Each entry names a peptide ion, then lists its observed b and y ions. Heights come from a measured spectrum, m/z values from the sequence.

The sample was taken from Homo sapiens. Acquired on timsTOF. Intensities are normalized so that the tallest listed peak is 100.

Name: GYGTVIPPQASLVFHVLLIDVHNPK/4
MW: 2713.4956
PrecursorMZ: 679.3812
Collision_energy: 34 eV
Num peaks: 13
478.230 19 b_5
495.267 44 y_4
524.811 100 y_9²⁺
591.314 26 b_6
594.336 15 y_5
709.363 19 y_6
765.943 56 y_13²⁺
822.447 21 y_7
822.485 26 y_14²⁺
935.531 32 y_8
1048.615 13 y_9
1062.602 43 y_19²⁺
1147.683 21 y_10

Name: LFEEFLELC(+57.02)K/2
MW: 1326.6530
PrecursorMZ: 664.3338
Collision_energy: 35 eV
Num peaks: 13
261.160 8 b_2
307.143 100 y_2
390.202 81 b_3
420.228 58 y_3
519.245 17 b_4
549.270 94 y_4
662.354 18 y_5
666.313 30 b_5
809.423 50 y_6
908.440 8 b_7
938.465 100 y_7
1067.508 92 y_8
1214.576 28 y_9

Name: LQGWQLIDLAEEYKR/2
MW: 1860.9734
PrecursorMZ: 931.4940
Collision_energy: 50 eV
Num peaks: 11
299.171 100 b_3
485.251 45 b_4
595.320 61 y_4
613.309 41 b_5
724.362 58 y_5
726.393 67 b_6
795.400 31 y_6
908.484 59 y_7
1023.511 38 y_8
1136.595 43 y_9
1249.679 67 y_10

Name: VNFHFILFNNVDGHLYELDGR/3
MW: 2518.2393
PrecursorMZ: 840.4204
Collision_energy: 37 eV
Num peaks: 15
460.251 30 y_4
498.246 36 b_4
530.265 100 y_9²⁺
589.294 31 y_5
637.312 70 y_11²⁺
645.314 35 b_5
752.357 56 y_6
758.398 37 b_6
824.889 29 y_14²⁺
881.431 25 y_15²⁺
884.452 39 b_15²⁺
937.973 22 y_16²⁺
1002.500 27 y_8
1059.522 35 y_9
1144.560 44 b_19²⁺

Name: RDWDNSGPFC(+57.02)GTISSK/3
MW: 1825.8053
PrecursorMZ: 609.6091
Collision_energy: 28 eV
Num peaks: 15
234.145 91 y_2
272.135 46 b_2
321.177 50 y_3
376.684 94 y_7²⁺
498.745 54 y_9²⁺
527.255 58 y_10²⁺
592.330 37 y_6
687.284 84 b_5
752.361 51 y_7
774.317 26 b_6
831.338 41 b_7
899.429 100 y_8
996.482 58 y_9
1053.503 16 y_10
1075.459 26 b_9

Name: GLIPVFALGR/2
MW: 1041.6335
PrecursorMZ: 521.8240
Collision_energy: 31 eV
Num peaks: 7
232.140 25 y_2
345.224 28 y_3
416.262 27 y_4
563.330 83 y_5
662.398 52 y_6
759.451 100 y_7
872.535 13 y_8

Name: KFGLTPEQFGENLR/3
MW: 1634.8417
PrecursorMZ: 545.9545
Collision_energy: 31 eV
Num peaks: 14
175.119 34 y_1
288.203 48 y_2
368.193 42 y_6²⁺
402.246 9 y_3
446.276 51 b_4
531.289 48 y_4
547.324 32 b_5
588.310 100 y_5
595.794 27 y_10²⁺
644.377 26 b_6
735.378 53 y_6
773.419 41 b_7
863.437 60 y_7
901.478 22 b_8

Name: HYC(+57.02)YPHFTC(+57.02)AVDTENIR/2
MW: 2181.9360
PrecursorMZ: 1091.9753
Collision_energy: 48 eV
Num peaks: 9
301.130 47 b_2
461.160 51 b_3
624.224 100 b_4
632.336 45 y_5
917.469 17 y_8
1077.499 18 y_9
1178.547 15 y_10
1462.674 28 y_12
1559.727 85 y_13

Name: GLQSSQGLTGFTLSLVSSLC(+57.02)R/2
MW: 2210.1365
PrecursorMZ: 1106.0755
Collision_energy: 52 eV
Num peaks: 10
299.171 100 b_3
535.266 84 y_4
601.294 56 b_6
622.298 48 y_5
872.447 100 b_9
921.482 59 y_8
1034.566 29 y_9
1076.537 11 b_11
1339.704 51 y_12
1440.752 11 y_13

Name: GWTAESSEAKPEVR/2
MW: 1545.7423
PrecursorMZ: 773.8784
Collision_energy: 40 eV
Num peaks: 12
345.156 40 b_3
416.193 35 b_4
500.283 66 y_4
545.235 100 b_5
628.378 20 y_5
632.267 60 b_6
699.415 64 y_6
719.299 24 b_7
828.457 63 y_7
915.489 29 y_8
1002.521 68 y_9
1131.564 88 y_10

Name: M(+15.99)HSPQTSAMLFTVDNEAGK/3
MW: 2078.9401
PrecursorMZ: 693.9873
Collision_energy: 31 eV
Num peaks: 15
285.102 100 b_2
428.685 86 b_8²⁺
490.738 34 y_9²⁺
518.257 48 y_5
547.280 68 y_10²⁺
550.747 57 b_10²⁺
597.245 54 b_5
633.284 73 y_6
732.352 40 y_7
833.400 57 y_8
856.362 65 b_8
980.468 26 y_9
987.402 22 b_9
1100.486 55 b_10
1224.593 50 y_11

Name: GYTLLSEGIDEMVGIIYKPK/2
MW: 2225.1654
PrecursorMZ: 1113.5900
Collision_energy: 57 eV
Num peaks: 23
221.092 48 b_2
244.166 57 y_2
322.140 67 b_3
372.261 36 y_3
435.224 62 b_4
535.324 72 y_4
548.308 38 b_5
635.340 50 b_6
648.408 100 y_5
761.492 32 y_6
764.383 14 b_7
818.513 45 y_7
821.404 66 b_8
917.582 13 y_8
934.488 32 b_9
1048.622 6 y_9
1177.665 20 y_10
1178.558 28 b_11
1292.692 22 y_11
1309.598 26 b_12
1408.667 15 b_13
1462.797 47 y_13
1591.840 22 y_14